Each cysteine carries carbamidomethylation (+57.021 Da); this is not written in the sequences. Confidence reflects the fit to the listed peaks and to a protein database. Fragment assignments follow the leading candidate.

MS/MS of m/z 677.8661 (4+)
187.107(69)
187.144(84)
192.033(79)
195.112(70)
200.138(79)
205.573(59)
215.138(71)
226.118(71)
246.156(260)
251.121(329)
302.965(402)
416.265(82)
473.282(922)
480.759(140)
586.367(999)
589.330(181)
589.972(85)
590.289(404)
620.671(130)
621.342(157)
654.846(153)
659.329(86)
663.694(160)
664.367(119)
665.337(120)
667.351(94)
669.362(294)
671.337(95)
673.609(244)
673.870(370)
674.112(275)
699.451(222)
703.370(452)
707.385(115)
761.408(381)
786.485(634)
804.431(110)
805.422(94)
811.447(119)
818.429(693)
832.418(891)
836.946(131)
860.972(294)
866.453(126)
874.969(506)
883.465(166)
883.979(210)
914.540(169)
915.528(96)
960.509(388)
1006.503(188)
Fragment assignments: y7 = 832.418 | b14(2+) = 818.429 | b15(2+) = 874.969 | y6 = 703.370 | y5 = 590.289 | y8 = 960.509 | b13(2+) = 761.408 | b17(3+) = 669.362 | y2 = 246.156 | parent-NH3(4+) = 673.609 | b10(2+) = 589.330 | b11(2+) = 654.846 | y8(2+) = 480.759 | b15-NH3(2+) = 866.453 | a2 = 200.138
Peptide call: NLRPNRQLANMVNNLKEISQEAR
Estimated confidence: probable
Mods: none
Chemical formula: C112H194N40O36S
Calculated mass: 2707.4300 Da
Error: +1.9 ppm
Intensity explained: 41%
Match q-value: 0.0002
Source protein: E3 ubiquitin-protein ligase TRIM21 (TRIM21, P19474)
Protein positions: 62-84
Species: Homo sapiens
Measured neutral mass: 2707.435 Da
Residues whose order the peaks leave open: N1-N10, V12-N13, S19-E21, A22-R23

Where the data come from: organism=Homo sapiens. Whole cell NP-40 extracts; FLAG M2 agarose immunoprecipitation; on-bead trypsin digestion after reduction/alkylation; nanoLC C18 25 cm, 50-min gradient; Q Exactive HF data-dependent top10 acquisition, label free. Protein digestion was performed with trypsin. Acquisition: HCD on Q Exactive HF.